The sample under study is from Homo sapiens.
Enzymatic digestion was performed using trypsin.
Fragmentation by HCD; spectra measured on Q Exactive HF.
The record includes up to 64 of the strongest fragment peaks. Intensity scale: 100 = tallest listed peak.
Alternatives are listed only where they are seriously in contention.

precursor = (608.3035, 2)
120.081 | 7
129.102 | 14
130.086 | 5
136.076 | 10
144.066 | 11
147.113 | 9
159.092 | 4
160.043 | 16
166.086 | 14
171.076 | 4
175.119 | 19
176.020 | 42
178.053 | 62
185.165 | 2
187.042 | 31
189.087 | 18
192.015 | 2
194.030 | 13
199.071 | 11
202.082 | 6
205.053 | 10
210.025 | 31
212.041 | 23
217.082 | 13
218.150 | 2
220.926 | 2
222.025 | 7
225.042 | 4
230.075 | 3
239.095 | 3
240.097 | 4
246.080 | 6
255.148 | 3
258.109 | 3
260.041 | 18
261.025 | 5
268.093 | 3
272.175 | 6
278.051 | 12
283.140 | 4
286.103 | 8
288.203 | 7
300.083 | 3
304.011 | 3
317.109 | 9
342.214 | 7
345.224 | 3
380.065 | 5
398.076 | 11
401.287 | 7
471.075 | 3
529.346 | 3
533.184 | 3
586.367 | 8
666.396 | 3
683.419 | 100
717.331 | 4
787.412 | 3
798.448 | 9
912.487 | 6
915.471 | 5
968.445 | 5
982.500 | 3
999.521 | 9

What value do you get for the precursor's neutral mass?
First m/z − 1.00728, then × 2: 1214.592 Da.

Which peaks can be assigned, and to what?
175.119 -> y1 | 288.203 -> y2 | 401.287 -> y3 | 529.346 -> y4 | 586.367 -> y5 | 683.419 -> y6 | 342.214 -> y6++ | 798.448 -> y7 | 912.487 -> y8 | 999.521 -> y9 | 217.082 -> b2 | 533.184 -> b5 | 666.396 -> y6-NH3 | 982.500 -> y9-NH3 | 199.071 -> b2-H2O | 286.103 -> b3-H2O | 189.087 -> a2 | 283.140 -> int PGQ | 317.109 -> int SND

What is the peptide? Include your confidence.
DTSNDPGQLLR [0.99]

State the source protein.
Ubiquitin thioesterase otulin (OTULIN, Q96BN8), residues 264 to 274.

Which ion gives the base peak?
The annotation at m/z 683.419 is y6, which stands for the last 6 residues (PGQLLR), charge 1+.